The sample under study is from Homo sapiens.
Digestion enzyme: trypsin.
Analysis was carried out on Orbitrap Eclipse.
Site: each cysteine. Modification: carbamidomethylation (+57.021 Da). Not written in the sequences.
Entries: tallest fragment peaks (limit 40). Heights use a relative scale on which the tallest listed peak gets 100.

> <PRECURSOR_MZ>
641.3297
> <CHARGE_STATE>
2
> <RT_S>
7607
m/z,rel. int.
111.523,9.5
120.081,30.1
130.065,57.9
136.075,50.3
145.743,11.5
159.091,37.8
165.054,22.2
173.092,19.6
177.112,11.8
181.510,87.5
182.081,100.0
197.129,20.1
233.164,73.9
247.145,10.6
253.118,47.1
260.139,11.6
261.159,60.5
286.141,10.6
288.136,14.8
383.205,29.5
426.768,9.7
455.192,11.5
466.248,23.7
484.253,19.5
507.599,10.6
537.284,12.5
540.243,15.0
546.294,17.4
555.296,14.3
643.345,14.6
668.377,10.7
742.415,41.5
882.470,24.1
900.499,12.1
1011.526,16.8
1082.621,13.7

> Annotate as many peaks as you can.
120.08: immonium F, 136.08: immonium Y, 159.09: immonium W, 173.09: int(TA), 182.08: y1, 197.13: int(PV), 233.16: a2, 247.15: int(FV), 253.12: y2, 260.14: int(WT-CO), 261.16: b2, 286.14: int(VGE), 288.14: int(WT), 383.21: int(PVW), 484.25: int(PVWT), 540.24: y4, 546.29: b5, 643.35: b6, 742.42: b7, 1011.53: b9-H2O

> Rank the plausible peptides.
1. LFVGEPVWTAY (near certain)

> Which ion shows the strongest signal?
Peak at m/z 182.081, assigned y1: the last residue (Y), charge 1+.

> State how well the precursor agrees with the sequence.
Using the theoretical m/z of 641.3293, one obtains an error of +0.6 ppm.

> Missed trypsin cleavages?
There are none.

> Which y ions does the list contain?
y1, y2 and y4.